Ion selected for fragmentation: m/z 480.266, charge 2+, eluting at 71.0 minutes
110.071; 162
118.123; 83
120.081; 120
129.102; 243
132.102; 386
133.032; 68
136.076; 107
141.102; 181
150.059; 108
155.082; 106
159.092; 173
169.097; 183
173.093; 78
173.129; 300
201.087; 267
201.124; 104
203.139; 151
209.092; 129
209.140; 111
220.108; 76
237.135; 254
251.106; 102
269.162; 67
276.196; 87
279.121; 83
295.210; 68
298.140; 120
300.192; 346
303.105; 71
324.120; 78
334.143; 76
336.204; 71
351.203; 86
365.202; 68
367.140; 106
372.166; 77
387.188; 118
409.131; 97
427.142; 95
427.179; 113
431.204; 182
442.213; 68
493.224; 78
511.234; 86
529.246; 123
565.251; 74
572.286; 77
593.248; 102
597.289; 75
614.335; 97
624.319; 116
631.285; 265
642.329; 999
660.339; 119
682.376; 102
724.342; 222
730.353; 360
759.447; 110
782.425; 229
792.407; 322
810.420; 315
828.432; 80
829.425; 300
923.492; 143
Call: EAMKSLPAL (confident)
Intensity explained: 31%; Cleavages seen: 4 of 8; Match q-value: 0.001; Organism: Homo sapiens; Order taken from the database: E1-A2, M3-L6
Fragment assignments:
132.102,y1
203.139,y2
300.192,y3
759.447,y7
201.087,b2
660.339,b6
828.432,b8
442.213,b4-H2O
529.246,b5-H2O
642.329,b6-H2O
810.420,b8-H2O
173.093,a2

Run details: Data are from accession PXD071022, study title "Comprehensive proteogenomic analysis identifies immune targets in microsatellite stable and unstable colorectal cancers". This one is from Homo sapiens. Conditions of this sample: material: primary tumor tissue (rectum); clinical group: rectum adenocarcinoma; extract: HLA class I peptides (W6/32 immunoprecipitation). A protease was not used on the sample before the peptides were measured. What were the spectra measured on? Orbitrap Ascend.